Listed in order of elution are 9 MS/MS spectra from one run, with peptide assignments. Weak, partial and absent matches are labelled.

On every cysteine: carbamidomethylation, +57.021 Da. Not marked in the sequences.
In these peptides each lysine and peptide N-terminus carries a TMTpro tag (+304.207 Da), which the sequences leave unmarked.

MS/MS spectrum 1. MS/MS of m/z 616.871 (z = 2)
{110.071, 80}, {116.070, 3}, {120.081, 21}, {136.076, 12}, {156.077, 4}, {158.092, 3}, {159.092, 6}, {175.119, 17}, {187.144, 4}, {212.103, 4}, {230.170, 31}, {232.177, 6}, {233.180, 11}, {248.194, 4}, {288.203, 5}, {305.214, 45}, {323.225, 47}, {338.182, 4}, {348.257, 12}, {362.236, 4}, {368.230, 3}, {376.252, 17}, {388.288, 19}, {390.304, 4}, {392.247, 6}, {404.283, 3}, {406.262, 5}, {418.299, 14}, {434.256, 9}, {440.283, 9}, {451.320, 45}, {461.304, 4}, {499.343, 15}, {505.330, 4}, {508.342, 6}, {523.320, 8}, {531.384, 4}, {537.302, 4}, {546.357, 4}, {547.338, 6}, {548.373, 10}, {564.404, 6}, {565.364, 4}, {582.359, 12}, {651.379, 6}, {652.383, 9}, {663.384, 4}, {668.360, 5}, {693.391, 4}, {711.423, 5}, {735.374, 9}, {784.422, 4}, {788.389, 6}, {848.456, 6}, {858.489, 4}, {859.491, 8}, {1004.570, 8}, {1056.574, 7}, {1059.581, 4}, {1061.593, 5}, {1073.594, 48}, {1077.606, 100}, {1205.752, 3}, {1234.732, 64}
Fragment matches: no assignments
Sequence: unassigned
Observed mass: 1231.727 Da

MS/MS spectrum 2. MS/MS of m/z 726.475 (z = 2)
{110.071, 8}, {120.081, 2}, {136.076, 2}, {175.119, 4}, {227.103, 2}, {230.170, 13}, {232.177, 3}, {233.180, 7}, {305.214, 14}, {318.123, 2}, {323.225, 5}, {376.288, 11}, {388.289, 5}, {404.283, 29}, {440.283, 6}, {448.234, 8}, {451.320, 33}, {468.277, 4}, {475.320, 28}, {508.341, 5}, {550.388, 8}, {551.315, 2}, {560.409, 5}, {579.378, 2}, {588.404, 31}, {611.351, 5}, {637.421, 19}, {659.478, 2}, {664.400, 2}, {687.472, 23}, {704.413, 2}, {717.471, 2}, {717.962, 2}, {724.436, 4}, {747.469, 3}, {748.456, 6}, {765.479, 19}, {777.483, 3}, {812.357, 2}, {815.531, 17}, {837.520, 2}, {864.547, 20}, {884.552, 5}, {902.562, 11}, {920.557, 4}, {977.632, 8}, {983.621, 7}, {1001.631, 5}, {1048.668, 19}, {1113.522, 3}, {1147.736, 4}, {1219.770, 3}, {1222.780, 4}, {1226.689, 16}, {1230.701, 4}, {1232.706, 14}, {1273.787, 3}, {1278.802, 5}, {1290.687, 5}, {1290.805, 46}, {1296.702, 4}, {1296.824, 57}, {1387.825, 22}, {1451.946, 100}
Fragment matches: no assignments
Sequence: none found
Observed mass: 1450.935 Da

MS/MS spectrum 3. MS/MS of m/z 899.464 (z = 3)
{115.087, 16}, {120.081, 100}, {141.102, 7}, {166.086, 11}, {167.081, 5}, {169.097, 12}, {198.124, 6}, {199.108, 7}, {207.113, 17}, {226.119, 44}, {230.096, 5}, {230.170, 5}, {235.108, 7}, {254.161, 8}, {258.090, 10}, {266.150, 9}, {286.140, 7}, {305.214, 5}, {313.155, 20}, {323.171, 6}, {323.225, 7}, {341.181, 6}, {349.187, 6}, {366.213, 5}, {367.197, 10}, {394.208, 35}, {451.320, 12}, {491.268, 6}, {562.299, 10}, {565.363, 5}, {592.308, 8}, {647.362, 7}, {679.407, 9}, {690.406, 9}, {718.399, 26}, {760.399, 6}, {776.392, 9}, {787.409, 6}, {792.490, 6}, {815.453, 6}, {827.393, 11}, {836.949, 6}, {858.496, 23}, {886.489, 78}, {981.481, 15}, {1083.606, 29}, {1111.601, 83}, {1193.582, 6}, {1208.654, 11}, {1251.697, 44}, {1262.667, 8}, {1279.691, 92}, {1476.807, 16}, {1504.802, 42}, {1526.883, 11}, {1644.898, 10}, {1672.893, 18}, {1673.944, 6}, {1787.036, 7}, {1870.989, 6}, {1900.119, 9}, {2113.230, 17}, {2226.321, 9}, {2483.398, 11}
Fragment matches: no assignments
Sequence: not identified
Observed mass: 2695.370 Da

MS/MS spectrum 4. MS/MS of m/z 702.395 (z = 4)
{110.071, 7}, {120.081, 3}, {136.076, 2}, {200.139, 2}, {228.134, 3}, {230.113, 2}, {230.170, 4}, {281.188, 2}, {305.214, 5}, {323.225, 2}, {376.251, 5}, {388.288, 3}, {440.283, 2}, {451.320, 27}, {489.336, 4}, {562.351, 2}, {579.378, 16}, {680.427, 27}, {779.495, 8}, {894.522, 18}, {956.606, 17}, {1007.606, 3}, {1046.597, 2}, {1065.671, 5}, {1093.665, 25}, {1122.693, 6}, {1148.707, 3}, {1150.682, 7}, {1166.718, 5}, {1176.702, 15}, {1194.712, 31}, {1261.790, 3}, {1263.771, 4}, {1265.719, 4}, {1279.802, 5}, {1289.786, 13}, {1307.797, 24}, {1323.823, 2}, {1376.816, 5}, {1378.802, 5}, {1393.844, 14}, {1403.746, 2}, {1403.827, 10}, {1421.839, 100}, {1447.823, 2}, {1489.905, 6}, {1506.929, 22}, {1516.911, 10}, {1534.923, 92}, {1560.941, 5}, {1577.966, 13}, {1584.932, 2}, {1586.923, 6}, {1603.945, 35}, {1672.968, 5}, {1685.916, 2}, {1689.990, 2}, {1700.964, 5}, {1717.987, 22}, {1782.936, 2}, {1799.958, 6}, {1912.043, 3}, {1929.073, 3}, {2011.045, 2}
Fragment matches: no assignments
Sequence: unknown
Observed mass: 2805.551 Da

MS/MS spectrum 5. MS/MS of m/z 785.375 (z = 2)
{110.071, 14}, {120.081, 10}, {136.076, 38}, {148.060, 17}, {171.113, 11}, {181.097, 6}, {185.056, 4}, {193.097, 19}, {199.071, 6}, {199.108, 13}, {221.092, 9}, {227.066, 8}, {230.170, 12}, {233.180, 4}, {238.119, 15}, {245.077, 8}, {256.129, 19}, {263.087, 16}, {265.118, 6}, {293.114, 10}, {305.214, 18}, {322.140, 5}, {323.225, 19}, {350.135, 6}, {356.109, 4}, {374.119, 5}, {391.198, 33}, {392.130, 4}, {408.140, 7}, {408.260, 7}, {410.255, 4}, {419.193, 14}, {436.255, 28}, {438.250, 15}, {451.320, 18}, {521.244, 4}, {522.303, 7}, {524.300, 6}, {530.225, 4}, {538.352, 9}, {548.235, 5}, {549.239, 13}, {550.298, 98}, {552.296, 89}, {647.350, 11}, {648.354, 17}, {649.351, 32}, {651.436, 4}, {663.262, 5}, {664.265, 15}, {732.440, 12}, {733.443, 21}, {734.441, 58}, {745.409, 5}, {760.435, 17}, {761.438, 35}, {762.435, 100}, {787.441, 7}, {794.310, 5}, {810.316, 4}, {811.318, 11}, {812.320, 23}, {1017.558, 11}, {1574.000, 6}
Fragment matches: no assignments
Sequence: unidentified
Observed mass: 1568.735 Da

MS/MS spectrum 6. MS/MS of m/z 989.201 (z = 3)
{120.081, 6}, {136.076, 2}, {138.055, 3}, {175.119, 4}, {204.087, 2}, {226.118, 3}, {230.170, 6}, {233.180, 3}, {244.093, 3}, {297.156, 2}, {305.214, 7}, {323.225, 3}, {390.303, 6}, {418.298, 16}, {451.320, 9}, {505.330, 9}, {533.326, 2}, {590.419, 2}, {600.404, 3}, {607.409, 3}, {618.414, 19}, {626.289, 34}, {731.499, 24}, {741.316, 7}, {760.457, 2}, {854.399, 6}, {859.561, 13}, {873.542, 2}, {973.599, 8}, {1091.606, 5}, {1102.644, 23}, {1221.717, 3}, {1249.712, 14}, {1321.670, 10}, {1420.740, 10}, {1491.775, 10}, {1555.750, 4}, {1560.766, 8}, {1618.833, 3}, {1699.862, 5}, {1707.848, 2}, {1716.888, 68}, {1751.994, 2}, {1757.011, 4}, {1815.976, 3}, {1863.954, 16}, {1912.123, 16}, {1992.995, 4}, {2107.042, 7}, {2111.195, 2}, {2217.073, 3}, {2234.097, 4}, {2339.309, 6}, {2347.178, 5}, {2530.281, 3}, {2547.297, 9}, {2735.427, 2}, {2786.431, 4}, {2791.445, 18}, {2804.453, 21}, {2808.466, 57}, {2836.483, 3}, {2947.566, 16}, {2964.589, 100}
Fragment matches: no assignments
Sequence: unassigned
Observed mass: 2964.581 Da

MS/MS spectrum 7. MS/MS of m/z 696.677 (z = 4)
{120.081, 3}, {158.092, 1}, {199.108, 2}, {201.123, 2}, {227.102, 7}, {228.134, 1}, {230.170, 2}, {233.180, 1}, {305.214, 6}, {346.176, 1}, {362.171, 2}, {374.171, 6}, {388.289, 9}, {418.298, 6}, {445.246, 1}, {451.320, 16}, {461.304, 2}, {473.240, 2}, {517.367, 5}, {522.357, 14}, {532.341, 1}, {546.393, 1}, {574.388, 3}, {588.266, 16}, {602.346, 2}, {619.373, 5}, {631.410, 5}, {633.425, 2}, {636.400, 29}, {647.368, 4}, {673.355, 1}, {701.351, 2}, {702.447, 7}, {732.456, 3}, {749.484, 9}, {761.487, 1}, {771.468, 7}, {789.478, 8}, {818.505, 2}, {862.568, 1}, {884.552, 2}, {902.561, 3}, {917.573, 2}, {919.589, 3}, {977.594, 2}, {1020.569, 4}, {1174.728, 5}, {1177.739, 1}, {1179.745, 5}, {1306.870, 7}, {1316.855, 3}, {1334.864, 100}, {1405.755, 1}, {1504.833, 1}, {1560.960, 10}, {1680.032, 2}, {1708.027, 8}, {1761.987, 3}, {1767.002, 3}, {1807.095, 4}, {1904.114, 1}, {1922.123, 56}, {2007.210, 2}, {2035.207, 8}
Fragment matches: no assignments
Sequence: unknown
Observed mass: 2782.679 Da

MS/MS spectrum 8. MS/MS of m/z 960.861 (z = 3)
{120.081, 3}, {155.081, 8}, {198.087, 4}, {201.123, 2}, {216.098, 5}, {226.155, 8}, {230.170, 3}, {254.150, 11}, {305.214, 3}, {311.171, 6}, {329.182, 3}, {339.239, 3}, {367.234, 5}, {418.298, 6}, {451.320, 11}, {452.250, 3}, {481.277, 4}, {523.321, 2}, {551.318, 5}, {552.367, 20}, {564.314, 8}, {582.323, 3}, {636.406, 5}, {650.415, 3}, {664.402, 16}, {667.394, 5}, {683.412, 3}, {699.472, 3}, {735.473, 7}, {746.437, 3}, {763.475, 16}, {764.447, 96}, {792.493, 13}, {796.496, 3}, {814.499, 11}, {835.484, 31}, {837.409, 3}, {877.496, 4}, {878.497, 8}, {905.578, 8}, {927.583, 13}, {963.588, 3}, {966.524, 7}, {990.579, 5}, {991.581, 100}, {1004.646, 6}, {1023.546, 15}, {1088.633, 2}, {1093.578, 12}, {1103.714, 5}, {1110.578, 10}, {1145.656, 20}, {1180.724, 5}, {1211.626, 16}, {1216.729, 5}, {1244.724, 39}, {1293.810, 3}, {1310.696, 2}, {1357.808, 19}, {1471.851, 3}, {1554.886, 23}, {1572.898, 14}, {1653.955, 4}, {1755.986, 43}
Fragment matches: 451.320 -> y1 +K, 650.415 -> y3 +AQ, 1093.578 -> y6 +PCW, 523.321 -> b2 +AF, 636.406 -> b3 +L, 735.473 -> b4 +V, 792.493 -> b5 +G, 905.578 -> b6 +I, 1004.646 -> b7 +V, 1103.714 -> b8 +V, 120.081 -> Imm-F, 305.214 -> intact tag
Sequence: AFLVGIVVPDPEVM[+15.9949]PCWAQK
Confidence: 90%
Lower-ranked matches: nothing close
Molecular formula: C121[13C]14H212N26[15N]4O34S2 | Explained intensity: 11% | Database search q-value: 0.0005 | Observed mass: 2879.561 Da | Order not shown by the fragments: A1-F2, P9-M14, P15-W17, A18-Q19

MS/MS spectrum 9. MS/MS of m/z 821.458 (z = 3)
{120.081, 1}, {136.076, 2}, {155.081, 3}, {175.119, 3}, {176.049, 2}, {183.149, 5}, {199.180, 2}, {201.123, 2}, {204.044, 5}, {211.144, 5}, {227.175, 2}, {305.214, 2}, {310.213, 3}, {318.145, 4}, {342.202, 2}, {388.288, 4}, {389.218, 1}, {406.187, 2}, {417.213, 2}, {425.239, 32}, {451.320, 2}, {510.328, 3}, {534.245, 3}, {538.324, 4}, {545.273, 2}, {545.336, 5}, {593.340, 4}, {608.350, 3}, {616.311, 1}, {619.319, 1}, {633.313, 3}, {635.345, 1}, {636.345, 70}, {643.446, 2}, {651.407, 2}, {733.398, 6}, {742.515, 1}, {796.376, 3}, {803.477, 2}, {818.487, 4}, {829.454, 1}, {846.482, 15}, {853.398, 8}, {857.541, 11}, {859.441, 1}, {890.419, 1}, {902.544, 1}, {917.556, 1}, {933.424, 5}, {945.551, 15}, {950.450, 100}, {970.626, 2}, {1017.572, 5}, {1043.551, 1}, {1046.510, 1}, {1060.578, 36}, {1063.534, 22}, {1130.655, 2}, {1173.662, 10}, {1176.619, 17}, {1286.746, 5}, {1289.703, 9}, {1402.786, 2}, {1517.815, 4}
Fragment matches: no assignments
Sequence: no peptide assigned
Observed mass: 2461.352 Da

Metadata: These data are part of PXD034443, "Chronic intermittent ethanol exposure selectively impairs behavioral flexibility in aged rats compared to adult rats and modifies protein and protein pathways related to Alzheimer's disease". The sample is from Rattus norvegicus. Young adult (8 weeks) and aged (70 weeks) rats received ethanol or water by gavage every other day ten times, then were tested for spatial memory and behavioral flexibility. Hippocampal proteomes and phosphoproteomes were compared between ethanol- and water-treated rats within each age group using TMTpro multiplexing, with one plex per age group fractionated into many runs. Recorded for this sample: material: hippocampus; time: young adult (8 weeks old at start); tmt mix: ethanol gavage and water gavage rats; fraction: 17. Digested with trypsin. Instrument = Q Exactive HF.